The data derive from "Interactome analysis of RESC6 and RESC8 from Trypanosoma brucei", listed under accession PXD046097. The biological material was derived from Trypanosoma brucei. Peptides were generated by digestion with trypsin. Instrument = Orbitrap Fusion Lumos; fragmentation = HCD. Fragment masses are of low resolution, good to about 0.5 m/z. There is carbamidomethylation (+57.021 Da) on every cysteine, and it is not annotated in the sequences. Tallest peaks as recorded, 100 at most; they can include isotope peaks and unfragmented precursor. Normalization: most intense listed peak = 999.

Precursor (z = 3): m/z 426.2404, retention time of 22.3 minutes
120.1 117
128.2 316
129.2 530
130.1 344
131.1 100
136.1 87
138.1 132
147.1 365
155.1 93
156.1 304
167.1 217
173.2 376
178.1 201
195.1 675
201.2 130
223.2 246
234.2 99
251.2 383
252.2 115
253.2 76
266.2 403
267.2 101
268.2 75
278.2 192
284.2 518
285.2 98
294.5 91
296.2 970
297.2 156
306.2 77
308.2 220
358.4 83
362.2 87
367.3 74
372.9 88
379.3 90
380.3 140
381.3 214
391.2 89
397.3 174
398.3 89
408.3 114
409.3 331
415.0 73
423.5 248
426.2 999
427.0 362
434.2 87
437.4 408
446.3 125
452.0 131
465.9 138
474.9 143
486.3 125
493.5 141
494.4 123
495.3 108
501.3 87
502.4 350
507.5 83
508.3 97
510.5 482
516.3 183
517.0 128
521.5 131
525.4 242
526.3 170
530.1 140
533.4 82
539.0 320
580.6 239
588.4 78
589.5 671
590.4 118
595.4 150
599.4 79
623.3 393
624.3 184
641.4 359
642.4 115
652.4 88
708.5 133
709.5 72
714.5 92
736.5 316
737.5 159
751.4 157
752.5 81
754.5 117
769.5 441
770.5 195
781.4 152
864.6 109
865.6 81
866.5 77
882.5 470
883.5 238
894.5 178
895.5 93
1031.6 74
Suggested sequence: VTGHLKDELHK
Estimated confidence: 99%
Theoretical neutral mass: 1275.6935 Da; Intensity explained: 31%; Bonds covered: 10 of 10; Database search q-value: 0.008; Source protein: Malate dehydrogenase (Tb10.70.5110, Q38BY9); Location: 61-71; Taxon: Trypanosoma brucei; Observed mass: 1275.699 Da; Order taken from the database: none
Peak labels:
y1: 147.1
y2: 284.2
y3: 397.3
y4: 526.3
y5: 641.4
y6: 769.5
y7: 882.5
y8++: 510.5
y9++: 539.0
y10++: 589.5
b2: 201.2
b5: 508.3
b7: 751.4
y1-H2O: 129.2
y2-H2O: 266.2
y3-H2O: 379.3
y3-NH3: 380.3
a2: 173.2
y5 13C: 642.4
b7 13C: 752.5
y6 13C: 770.5
y7 13C: 883.5